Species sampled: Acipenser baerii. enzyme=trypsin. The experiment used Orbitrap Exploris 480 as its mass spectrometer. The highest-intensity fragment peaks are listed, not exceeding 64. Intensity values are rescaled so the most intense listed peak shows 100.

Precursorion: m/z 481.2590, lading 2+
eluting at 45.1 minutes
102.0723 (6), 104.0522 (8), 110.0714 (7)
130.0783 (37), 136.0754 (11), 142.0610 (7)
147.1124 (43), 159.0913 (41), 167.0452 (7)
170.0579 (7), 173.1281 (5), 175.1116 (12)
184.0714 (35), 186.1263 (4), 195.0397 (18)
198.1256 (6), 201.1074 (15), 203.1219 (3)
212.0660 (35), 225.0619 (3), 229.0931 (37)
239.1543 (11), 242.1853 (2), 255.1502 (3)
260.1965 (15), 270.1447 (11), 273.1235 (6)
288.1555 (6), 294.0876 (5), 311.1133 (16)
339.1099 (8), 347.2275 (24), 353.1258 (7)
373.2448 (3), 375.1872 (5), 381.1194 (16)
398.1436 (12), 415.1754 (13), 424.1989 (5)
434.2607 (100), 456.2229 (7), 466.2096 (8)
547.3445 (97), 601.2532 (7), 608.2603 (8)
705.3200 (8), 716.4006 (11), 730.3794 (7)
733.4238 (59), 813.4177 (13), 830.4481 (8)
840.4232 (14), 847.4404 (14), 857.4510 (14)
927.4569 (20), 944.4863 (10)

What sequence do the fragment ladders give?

Precursor neutral mass is 960.503 Da (m/z 481.2590, charge state 2+).

y ions, from the C-terminus, starting at water plus a proton (19.018):
y1 147.1124: +128.0946 = K
y2 260.1965: +113.0841 = L/I
y3 347.2275: +87.0310 = S
y4 434.2607: +87.0332 = S
y5 547.3445: +113.0838 = L/I
y6 733.4238: +186.0793 = W
From: last y ion; to: whole peptide (MH+); difference: 228.09 = possibly M + P, or N + N (order not shown)

b ladder (N-terminus first), start = proton (1.007):
b2 229.0931: +228.0858 = possibly M + P, or N + N (order not shown)
b3 415.1754: +186.0823 = W

Sequence with mass gaps: [228.0858 Da]WLSSLK. Any L could be I.

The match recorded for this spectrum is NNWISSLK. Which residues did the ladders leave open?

Gap 228.0858 -> NN (228.086)
Whole peptide: calculated 960.503 Da, measured 960.503.

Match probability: 99%
Fragment ions:
mz,ion
434.2607,y4
547.3445,y5
733.4238,y6
147.1124,y1
159.0913,imm(W)
229.0931,b2
212.0660,b2-NH3
347.2275,y3
260.1965,y2
415.1754,b3
398.1436,b3-NH3
270.1447,internal-ISS-H2O
716.4006,y6-NH3
830.4481,y7-NH3
288.1555,internal-ISS
242.1853,y2-H2O